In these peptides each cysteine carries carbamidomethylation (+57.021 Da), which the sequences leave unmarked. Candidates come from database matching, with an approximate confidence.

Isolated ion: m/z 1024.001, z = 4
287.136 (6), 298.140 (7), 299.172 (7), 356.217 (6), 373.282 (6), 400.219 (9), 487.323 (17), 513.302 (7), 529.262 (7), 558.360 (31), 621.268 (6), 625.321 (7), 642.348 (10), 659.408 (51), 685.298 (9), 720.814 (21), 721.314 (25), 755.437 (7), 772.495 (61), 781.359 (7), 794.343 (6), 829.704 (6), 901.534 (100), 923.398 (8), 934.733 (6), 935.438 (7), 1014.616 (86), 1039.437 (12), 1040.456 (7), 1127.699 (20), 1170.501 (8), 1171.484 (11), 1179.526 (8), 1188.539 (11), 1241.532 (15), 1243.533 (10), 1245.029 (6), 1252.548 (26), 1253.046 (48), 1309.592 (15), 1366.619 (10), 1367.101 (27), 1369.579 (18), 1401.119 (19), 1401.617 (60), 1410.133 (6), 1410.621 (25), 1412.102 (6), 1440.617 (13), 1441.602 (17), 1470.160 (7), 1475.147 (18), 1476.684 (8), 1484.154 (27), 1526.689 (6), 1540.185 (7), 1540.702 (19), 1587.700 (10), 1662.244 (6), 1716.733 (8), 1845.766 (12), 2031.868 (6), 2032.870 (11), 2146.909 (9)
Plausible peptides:
1. DVLGMQHEEMAQAFEEWNKTELDSFLIEITANILK | 0.99
Mods: none
Calculated mass: 4091.9860 Da
Measured neutral mass: 4091.975 Da
Residues whose order the peaks leave open: D1-H7, N18-E21, L22-D23, I33-K35
Marked peaks:
373.282 → y_3
487.323 → y_4
558.360 → y_5
659.408 → y_6
772.495 → y_7
901.534 → y_8
1014.616 → y_9
1127.699 → y_10
781.359 → b_7
1039.437 → b_9
1170.501 → b_10
1241.532 → b_11
621.268 → b_11++
1369.579 → b_12
685.298 → b_12++
1440.617 → b_13
720.814 → b_13++
1587.700 → b_14
794.343 → b_14++
1716.733 → b_15
1845.766 → b_16
923.398 → b_16++
2031.868 → b_17
1252.548 → b_21++
1366.619 → b_23++
1410.133 → b_24++
1540.185 → b_26++
1179.526 → b_20-NH3++
1243.533 → b_21-H2O++
1401.119 → b_24-H2O++
1401.617 → b_24-NH3++
1475.147 → b_25-NH3++
287.136 → TAN internal
299.172 → ANI internal
356.217 → LIE internal
400.219 → ITAN internal
721.314 → b_13++ 13C
1253.046 → b_21++ 13C
2032.870 → b_17 13C

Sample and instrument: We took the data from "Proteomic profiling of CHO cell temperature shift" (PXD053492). Sample species: Cricetulus griseus. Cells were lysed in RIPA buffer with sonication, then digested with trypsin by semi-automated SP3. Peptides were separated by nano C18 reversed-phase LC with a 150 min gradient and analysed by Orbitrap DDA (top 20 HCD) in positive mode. Sample details: strain: CHO-K1 (monoclonal antibody producing); material: cells; medium: SFM-II; treatment: temperature shift to 31 °C. Proteolysis: trypsin. The instrument in this experiment was Orbitrap Eclipse; ions were fragmented by HCD.